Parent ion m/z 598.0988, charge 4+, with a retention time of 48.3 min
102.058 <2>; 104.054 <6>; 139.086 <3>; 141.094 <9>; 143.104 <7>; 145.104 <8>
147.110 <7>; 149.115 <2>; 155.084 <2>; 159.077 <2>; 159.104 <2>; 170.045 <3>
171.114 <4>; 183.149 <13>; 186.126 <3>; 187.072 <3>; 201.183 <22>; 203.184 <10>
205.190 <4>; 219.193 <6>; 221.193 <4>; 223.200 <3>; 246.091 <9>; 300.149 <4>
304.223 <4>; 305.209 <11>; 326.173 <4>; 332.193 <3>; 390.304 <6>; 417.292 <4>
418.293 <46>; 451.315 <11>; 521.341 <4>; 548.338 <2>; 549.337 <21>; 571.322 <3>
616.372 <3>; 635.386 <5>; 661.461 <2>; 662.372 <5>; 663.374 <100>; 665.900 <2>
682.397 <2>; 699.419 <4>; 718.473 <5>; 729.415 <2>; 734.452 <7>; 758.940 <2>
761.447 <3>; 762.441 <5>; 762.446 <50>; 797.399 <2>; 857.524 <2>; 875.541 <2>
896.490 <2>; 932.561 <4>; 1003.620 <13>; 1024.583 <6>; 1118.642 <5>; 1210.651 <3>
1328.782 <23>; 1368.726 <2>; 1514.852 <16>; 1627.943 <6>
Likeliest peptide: [iTRAQ8plex]-IMNVIGEPIDERGPIK[iTRAQ8plex]
How sure: high, 99%
Molecular formula: C92[13C]14H181N27[15N]2O30S
Monoisotopic mass: 2388.3660 Da
Matched intensity: 67%
Backbone bonds with an ion: 13 of 15
Precursor neutral mass: 2388.366 Da
Annotated peaks:
102.058 <2> <?>; 104.054 <6> <imm M>; 139.086 <3> <?>; 141.094 <9> <?>; 143.104 <7> <?>; 145.104 <8> <?>
147.110 <7> <?>; 149.115 <2> <?>; 155.084 <2> <?>; 159.077 <2> <internal-GE-28>; 159.104 <2> <?>; 170.045 <3> <?>
171.114 <4> <internal-IG>; 183.149 <13> <?>; 186.126 <3> <?>; 187.072 <3> <internal-GE>; 201.183 <22> <?>; 203.184 <10> <?>
205.190 <4> <?>; 219.193 <6> <?>; 221.193 <4> <?>; 223.200 <3> <?>; 246.091 <9> <internal-MN>; 300.149 <4> <?>
304.223 <4> <?>; 305.209 <11> <?>; 326.173 <4> <internal-PID>; 332.193 <3> <?>; 390.304 <6> <a1>; 417.292 <4> <?>
418.293 <46> <b1>; 451.315 <11> <y1>; 521.341 <4> <a2>; 548.338 <2> <?>; 549.337 <21> <b2>; 571.322 <3> <?>
616.372 <3> <y8^2+>; 635.386 <5> <a3>; 661.461 <2> <y3>; 662.372 <5> <?>; 663.374 <100> <b3>; 665.900 <2> <?>
682.397 <2> <?>; 699.419 <4> <?>; 718.473 <5> <y4>; 729.415 <2> <y10^2+>; 734.452 <7> <a4>; 758.940 <2> <?>
761.447 <3> <?>; 762.441 <5> <?>; 762.446 <50> <b4>; 797.399 <2> <?>; 857.524 <2> <b5-18>; 875.541 <2> <b5>
896.490 <2> <?>; 932.561 <4> <b6>; 1003.620 <13> <y6>; 1024.583 <6> <?>; 1118.642 <5> <y7>; 1210.651 <3> <?>
1328.782 <23> <y9>; 1368.726 <2> <b10-18>; 1514.852 <16> <y11>; 1627.943 <6> <y12>

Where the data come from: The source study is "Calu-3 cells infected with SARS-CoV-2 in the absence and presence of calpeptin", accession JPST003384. The biological material was derived from Homo sapiens. The sample: strain: Calu-3; material: cells. Proteolytic enzyme: trypsin. Instrument: TripleTOF 5600.